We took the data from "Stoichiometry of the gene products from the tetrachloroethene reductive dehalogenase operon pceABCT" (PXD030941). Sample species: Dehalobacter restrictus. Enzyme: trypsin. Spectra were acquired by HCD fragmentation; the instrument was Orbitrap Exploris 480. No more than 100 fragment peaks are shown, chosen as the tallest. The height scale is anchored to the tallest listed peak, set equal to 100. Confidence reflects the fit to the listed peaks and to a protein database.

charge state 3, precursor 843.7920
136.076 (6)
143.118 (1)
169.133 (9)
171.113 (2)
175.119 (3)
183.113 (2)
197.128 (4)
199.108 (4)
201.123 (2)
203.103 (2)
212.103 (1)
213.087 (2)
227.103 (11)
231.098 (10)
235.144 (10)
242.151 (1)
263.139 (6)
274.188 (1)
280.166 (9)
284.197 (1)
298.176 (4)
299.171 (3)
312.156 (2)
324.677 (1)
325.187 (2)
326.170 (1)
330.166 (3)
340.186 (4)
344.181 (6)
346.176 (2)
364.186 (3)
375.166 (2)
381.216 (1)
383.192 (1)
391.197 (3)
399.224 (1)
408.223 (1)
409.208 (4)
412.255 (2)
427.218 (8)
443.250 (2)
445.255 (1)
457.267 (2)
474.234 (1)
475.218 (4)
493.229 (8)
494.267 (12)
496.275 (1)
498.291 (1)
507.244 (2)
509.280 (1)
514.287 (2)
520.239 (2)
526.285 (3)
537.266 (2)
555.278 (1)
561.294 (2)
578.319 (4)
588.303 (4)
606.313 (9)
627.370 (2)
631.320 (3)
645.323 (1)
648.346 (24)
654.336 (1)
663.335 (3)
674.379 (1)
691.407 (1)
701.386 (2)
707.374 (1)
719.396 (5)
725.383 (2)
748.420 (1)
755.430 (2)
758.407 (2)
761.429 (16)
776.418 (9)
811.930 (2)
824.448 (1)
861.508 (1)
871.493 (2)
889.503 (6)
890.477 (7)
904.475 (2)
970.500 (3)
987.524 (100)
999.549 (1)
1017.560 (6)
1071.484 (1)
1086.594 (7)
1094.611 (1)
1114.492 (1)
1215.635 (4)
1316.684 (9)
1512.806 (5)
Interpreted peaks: 175.12: y1 +R | 274.19: y2 +V | 648.35: y5 +PNY | 324.68: y5 2+ | 761.43: y6 +L | 381.22: y6 2+ | 890.48: y7 +E | 987.52: y8 +P | 494.27: y8 2+ | 1086.59: y9 +V | 1215.64: y10 +E | 1316.68: y11 +T | 1512.81: y13 +PV | 263.14: b2 +YV | 364.19: b3 +T | 493.23: b4 +E | 606.31: b5 +I | 719.40: b6 +I | 776.42: b7 +G | 889.50: b8 +I | 1017.56: b9 +Q | 631.32: y5-NH3 | 970.50: y8-NH3 | 811.93: y14-H2O 2+ | 346.18: b3-H2O | 475.22: b4-H2O | 588.30: b5-H2O | 701.39: b6-H2O | 758.41: b7-H2O | 871.49: b8-H2O | 999.55: b9-H2O | 235.14: a2 | 578.32: a5 | 691.41: a6 | 748.42: a7 | 861.51: a8 | 143.12: internal IG-CO | 169.13: internal PV-CO | 171.11: internal IG | 183.11: internal VT-H2O | 197.13: internal PV | 199.11: internal PE-CO | 201.12: internal VT | 203.10: internal TE-CO | 212.10: internal PN | 213.09: internal TE-H2O | 227.10: internal PE | 231.10: internal TE | 242.15: internal IQ | 280.17: internal PVT-H2O | 284.20: internal IIG | 298.18: internal PVT | 299.17: internal GIQ | 312.16: internal VTE-H2O | 325.19: internal QPV | 326.17: internal EVP | 330.17: internal VTE | 340.19: internal PEL | 344.18: internal TEI | 375.17: internal PNY | 412.26: internal IGIQ | 427.22: internal PVTE | 443.25: internal VTEI | 457.27: internal TEII | 474.23: internal PNYV | 526.29: internal PVTEV | 136.08: Imm-Y
Top hit: YVTEIIGIQPVTEVPELPNYVR, probability 0.99
Calculated mass: 2528.3526 Da; Backbone bonds with an ion: 17 of 21; Species: Dehalobacter restrictus; Precursor neutral mass: 2528.354 Da; Stretches of unproven order: Y1-V2, P10-V11, P18-Y20